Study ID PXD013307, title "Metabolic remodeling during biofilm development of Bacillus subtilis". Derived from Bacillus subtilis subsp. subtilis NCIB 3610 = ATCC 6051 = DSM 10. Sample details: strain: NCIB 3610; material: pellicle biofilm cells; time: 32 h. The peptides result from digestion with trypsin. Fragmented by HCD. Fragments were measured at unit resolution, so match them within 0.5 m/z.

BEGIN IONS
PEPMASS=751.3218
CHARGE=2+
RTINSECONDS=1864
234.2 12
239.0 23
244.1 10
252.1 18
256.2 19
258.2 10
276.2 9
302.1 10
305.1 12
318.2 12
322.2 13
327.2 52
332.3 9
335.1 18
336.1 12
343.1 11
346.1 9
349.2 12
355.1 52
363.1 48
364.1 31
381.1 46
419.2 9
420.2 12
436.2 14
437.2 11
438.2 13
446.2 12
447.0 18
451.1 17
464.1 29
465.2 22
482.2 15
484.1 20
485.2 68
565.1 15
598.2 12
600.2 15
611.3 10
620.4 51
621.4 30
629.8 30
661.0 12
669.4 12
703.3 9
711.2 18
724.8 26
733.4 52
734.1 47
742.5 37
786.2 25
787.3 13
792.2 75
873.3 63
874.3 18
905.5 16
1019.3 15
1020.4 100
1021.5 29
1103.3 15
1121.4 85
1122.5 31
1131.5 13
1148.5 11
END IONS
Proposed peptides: {"ENHTFSGEDYFR": "99%"}
Modifications: none; Precursor mass error: +1.4 ppm; Intensity explained: 43%; Bond coverage: 8 of 11; Organism: Bacillus subtilis; Stretches of unproven order: E1-N2, G7-E8, F11-R12
Ions assigned: y8 = 1020.4, y9 = 1121.4, y3 = 485.2, y7 = 873.3, b3-18 = 363.1, b3 = 381.1, p-18^2 = 742.5, y9 M+1 = 1122.5, y10^2 = 629.8, y8 M+1 = 1021.5, b4-18 = 464.1, y6 = 786.2, y7 M+1 = 874.3, y4 = 600.2, b4 = 482.2, y6 M+1 = 787.3, y2 = 322.2, y2-17 = 305.1, b2 = 244.1